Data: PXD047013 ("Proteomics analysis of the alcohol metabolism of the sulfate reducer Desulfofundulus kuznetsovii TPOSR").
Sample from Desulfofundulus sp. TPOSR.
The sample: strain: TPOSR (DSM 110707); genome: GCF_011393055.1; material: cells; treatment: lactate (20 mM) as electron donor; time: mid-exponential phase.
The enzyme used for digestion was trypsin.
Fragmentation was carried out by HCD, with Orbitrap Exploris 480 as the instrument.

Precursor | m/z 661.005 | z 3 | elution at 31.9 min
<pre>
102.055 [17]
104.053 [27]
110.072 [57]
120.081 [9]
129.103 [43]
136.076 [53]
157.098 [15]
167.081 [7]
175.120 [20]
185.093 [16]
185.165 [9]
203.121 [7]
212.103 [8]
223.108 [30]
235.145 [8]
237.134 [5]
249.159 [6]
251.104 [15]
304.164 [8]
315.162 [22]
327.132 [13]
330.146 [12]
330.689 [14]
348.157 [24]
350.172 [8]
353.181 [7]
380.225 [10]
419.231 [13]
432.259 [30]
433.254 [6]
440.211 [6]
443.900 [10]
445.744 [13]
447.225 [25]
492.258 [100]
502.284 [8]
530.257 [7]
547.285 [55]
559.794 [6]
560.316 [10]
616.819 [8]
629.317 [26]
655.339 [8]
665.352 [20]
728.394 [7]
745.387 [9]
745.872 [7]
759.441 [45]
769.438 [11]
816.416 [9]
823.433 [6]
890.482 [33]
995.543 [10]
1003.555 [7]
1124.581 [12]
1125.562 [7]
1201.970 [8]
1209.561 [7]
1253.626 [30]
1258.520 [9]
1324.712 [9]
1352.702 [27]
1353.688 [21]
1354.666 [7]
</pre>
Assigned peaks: y1 +R = 175.120 | y4 +PYG = 492.258 | y5 +H = 629.317 | y5++ = 315.162 | y6 +V = 728.394 | b4 = 353.181 | b7 +IRF = 769.438 | b9 +PE = 995.543 | b10 +E = 1124.581 | b11 +E = 1253.626 | b12 +V = 1352.702 | b13++ +H = 745.387 | p-NH3+++ = 655.339 | immonium E = 102.055 | immonium H = 110.072 | immonium F = 120.081 | immonium Y = 136.076
ID: [Gln->pyro-Glu]-QGLAIRFPEEEVHPYGR (high)
Formula: C90H133N25O26
Explained intensity: 39%
From protein: DNA gyrase subunit A (gyrA, A0A1M6D0Y0)